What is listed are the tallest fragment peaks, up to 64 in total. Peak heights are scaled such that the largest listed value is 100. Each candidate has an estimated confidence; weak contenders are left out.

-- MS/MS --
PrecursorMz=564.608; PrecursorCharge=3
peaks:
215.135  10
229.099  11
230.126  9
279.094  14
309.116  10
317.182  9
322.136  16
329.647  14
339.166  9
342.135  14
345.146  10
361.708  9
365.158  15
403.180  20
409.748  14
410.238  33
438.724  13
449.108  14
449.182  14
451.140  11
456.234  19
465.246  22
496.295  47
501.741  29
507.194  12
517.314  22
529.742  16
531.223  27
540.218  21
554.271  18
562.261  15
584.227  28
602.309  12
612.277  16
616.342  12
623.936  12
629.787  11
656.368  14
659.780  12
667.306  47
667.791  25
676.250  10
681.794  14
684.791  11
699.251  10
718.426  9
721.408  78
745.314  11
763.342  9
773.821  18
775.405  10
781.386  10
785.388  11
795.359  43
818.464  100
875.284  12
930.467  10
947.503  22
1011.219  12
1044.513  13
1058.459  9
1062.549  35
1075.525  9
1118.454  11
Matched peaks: y4 at 496.295, y6 +PQ at 721.408, y7 +P at 818.464, y8 +E at 947.503, y9 +D at 1062.549, b4 at 531.223, b6 +VD at 745.314, b11^2+ at 667.306, y8-NH3 at 930.467, y8-H2O^2+ at 465.246, y9-H2O at 1044.513, b5-H2O at 612.277
Best candidate: C(+57.02)LQEVDEPPQHALR
ID confidence: 99%
Other possibilities: -
Modifications: carbamidomethylation on C1
Matched intensity: 36%
Cleavages seen: 7 of 13
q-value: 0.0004
Peptide ends: one end was not made by the enzyme
Stretches of unproven order: C1-E4, P9-Q10, A12-R14

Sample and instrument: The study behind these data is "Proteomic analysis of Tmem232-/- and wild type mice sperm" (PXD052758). The analysed material came from Mus musculus. Sample details: material: sperm from caudal epididymis; time: 8 weeks old; multiplexed genotypes: Tmem232 knockout and wild type. The proteins had been digested by trypsin. Acquisition was done on timsTOF Pro. Processing: isotope clusters collapsed and converted to charge 1; other peaks left as measured.